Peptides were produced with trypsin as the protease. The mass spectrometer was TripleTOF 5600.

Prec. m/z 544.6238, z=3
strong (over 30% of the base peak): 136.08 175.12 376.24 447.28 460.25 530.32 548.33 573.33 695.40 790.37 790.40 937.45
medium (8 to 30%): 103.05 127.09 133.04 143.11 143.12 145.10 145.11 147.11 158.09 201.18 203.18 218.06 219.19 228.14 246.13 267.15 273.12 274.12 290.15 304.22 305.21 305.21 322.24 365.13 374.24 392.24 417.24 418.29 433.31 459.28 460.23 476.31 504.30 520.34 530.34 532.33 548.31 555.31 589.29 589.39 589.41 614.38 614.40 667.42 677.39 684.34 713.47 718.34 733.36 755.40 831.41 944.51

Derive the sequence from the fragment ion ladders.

Precursor m/z 544.6238, charge 3+, neutral mass 1630.850 Da.

The y-ion series, read from the C-terminus, with a start of 19.018 (water plus a proton):
y1 175.12: +156.10 = R
y2 290.15: +115.03 = D
y4 460.25: +170.10 = a gap that fits A + V, or G + L/I (order open)
y5 573.33: +113.08 = L/I
y6 733.36: +160.03 = C(+57.02)
y8 937.45: +204.09 = a gap that fits F + G (order open)
Subtracting the last y ion from MH+: 694.41 = a stretch of undetermined residues

The b series goes from the N-terminus, and its starting value is a proton (1.007):
b1 376.24: +375.23 = A with the terminal +304.21
b2 447.28: +71.04 = A
b3 548.33: +101.05 = T
b4 695.40: +147.07 = F

The steps fix (+304.21)-AATF[204.09]C(+57.02)L[170.10]DR, where a mass stands for residues that they leave open. I and L are not distinguished.

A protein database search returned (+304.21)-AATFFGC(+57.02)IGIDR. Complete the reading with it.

FG accounts for the 204.09 gap (calc. 204.090).
GI accounts for the 170.10 gap (calc. 170.106).
Calculated mass 1630.844 Da; observed 1630.850 Da.

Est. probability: 90%
Annotation:
Imm-C(cam)	133.04
y(1)-NH3	158.09
y(1)	175.12
int. GC(+57.02)	218.06
y(2)-NH3	273.12
y(2)	290.15
intact tag	305.21
int. FGC(+57.02)	365.13
b(1)	376.24
b(2)	447.28
y(8)-H2O++	460.23
y(4)	460.25
a(3)	520.34
b(3)-H2O	530.32
b(3)	548.33
y(5)-H2O	555.31
y(5)	573.33
b(4)-H2O	677.39
b(4)	695.40
y(6)	733.36
y(7)	790.40
y(8)	937.45